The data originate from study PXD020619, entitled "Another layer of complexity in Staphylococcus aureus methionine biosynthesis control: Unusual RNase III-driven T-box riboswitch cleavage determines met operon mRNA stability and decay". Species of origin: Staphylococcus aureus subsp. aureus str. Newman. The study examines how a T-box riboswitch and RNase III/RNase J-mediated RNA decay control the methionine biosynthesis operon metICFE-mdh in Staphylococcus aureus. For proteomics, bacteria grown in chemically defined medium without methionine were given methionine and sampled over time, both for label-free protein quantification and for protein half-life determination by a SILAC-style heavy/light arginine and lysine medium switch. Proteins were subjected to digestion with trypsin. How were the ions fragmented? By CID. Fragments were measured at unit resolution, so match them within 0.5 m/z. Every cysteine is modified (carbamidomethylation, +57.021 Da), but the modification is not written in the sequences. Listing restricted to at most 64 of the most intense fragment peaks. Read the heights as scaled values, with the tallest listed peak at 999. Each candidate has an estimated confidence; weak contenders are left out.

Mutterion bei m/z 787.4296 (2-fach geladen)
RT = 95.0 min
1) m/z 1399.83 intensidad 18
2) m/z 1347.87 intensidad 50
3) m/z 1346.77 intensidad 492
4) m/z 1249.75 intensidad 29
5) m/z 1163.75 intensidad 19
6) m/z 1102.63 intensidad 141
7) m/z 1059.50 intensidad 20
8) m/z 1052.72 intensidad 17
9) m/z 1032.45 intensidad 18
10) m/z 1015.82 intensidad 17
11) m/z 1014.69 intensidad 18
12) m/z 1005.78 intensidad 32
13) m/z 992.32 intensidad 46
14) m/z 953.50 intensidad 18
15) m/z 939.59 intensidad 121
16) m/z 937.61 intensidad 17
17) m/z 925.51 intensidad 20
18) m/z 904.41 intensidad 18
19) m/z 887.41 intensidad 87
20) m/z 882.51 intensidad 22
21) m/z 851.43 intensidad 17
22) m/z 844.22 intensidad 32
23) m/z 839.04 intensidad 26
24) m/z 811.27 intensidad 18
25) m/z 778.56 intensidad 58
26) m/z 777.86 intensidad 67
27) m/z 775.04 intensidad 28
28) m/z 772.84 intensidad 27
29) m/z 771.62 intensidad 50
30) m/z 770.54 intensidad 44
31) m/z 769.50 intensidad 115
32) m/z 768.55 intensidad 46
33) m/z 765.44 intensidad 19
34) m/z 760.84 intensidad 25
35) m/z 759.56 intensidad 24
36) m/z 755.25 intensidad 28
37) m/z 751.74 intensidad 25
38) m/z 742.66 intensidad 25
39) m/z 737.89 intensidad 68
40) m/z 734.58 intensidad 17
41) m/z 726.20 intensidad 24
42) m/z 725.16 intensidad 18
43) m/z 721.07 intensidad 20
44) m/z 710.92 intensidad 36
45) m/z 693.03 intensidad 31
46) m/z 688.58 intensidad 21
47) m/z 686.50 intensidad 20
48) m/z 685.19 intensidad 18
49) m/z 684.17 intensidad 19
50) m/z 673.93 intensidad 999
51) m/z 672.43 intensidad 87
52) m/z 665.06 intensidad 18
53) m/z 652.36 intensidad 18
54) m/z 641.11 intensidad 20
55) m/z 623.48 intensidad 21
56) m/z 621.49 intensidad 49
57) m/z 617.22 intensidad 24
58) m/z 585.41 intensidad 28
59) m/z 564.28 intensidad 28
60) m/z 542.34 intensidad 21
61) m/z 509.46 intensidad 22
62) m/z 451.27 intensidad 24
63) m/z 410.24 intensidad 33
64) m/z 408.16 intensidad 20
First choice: VKPFYGNFGIYLR
Reliability: 99%
Modified residues: none | Molecular formula: C78H112N18O17 | Calculated mass: 1572.8453 Da | Mass error: -0.4 ppm | Backbone bonds with an ion: 10 of 12 | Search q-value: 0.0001 | Source protein: Probable glycine dehydrogenase (decarboxylating) subunit 2 (gcvPB, A6QH79) | Position in protein: 324-336 | Protein's organism: Staphylococcus aureus | Measured neutral mass: 1572.845 Da
Assignments:
451.27	y3+
564.28	y4+
621.49	y5+
768.55	y6+
882.51	y7+
939.59	y8+
1102.63	y9+
1249.75	y10+
1346.77	y11+
673.93	y11++
1399.83	b12+
1347.87	y11+ isotope